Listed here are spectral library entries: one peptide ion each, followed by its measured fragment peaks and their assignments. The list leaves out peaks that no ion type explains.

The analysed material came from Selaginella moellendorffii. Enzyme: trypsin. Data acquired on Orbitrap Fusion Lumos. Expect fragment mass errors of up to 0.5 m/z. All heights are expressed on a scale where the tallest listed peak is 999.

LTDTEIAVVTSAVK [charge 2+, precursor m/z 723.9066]
404.36; 218 = y4 / 505.43; 450 = y5 /
542.42; 189 = b5-H2O / 560.39; 340 = b5 /
604.54; 603 = y6 / 605.59; 162 = y6 isotope /
655.42; 191 = b6-H2O / 673.51; 468 = b6 /
674.45; 142 = b6 isotope / 703.56; 742 = y7 /
704.63; 202 = y7 isotope / 715.18; 801 = parent-H2O++ /
744.57; 215 = b7 / 774.68; 999 = y8 /
775.67; 337 = y8 isotope / 843.63; 429 = b8 /
887.74; 871 = y9 / 888.80; 344 = y9 isotope /
942.70; 238 = b9 / 1016.81; 309 = y10 /
1025.78; 143 = b10-H2O / 1043.71; 382 = b10 /
1044.74; 190 = b10 isotope / 1117.95; 179 = y11 /
1232.88; 409 = y12 / 1233.94; 189 = y12 isotope /
1300.86; 202 = b13
Posterior probability: 99%

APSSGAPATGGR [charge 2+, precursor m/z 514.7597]
343.11; 120 = b4 / 453.28; 125 = b6-H2O /
471.37; 350 = b6 / 479.20; 517 = y11++ /
505.92; 999 = parent-H2O++ / 558.34; 922 = y6 /
559.40; 195 = y6 isotope / 629.50; 186 = y7 /
686.44; 257 = y8 / 773.58; 244 = y9 /
860.68; 369 = y10 / 861.62; 233 = y10 isotope
Posterior probability: 99%